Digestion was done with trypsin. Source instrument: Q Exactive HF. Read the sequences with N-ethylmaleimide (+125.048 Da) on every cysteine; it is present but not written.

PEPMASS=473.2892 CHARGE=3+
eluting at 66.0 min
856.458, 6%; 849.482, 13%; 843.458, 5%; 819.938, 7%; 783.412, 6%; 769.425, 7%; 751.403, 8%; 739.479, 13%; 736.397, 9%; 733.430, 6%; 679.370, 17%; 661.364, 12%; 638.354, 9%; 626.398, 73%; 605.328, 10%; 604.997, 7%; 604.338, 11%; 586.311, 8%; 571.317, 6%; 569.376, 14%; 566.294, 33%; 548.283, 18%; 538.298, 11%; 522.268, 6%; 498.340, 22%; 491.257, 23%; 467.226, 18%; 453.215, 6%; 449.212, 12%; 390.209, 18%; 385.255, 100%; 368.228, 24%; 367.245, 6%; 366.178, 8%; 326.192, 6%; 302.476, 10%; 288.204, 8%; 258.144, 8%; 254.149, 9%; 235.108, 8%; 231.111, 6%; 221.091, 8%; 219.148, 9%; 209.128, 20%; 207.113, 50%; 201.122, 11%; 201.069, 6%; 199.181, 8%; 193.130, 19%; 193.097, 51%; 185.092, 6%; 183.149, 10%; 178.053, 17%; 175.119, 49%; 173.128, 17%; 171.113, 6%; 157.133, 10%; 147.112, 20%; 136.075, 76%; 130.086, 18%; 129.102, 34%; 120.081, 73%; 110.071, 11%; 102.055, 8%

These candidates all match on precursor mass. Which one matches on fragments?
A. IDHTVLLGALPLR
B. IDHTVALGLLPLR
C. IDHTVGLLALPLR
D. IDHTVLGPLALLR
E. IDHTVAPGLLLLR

Select A (IDHTVLLGALPLR). Matched b and y ions stand at 13 for A, 8 for B, 11 for C, 8 for D and 5 for E.

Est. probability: 0.99
Fragment ions:
y1	175.119
y2	288.204
y3	385.255
y3++	193.130
y4	498.340
y5	569.376
y6	626.398
y7	739.479
b3	366.178
b4	467.226
b5	566.294
b6	679.370
b8	849.482
y3-H2O	367.245
y3-NH3	368.228
b4-H2O	449.212
b5-H2O	548.283
b6-H2O	661.364
a2	201.122
a5	538.298
int(LG)	171.113
imm H	110.071